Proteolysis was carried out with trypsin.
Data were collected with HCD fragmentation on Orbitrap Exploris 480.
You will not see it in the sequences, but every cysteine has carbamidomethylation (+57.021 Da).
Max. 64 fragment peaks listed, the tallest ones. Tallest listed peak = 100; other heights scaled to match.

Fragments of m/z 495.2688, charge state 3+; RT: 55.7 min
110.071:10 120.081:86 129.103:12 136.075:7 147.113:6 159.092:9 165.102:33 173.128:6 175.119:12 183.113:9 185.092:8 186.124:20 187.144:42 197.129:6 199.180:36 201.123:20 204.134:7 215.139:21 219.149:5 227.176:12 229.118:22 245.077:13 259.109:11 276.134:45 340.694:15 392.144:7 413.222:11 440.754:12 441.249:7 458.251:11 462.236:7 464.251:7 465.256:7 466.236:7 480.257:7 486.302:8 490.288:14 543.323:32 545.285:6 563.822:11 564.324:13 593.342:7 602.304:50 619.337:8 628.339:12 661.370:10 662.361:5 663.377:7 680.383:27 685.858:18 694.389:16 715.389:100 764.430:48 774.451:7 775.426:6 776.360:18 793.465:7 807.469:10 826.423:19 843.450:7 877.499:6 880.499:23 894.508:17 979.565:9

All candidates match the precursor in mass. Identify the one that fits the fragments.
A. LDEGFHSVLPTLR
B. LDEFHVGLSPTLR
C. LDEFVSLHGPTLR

Select C (LDEFVSLHGPTLR). The counts of b and y ions that match are 6 for A, 8 for B and 14 for C.

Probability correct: 99%
Fragment ions:
110.071 imm. H
120.081 imm. F
175.119 y1
186.124 y3-H2O^2
201.123 a2
229.118 b2
340.694 y6^2
392.144 internal-DEF
440.754 y8^2
462.236 b8-H2O^2
486.302 y4
490.288 y9^2
543.323 y5
563.822 y10^2
564.324 y10^2 isotope
619.337 y11-H2O^2
628.339 y11^2
680.383 y6
685.858 y12^2
793.465 y7
880.499 y8
979.565 y9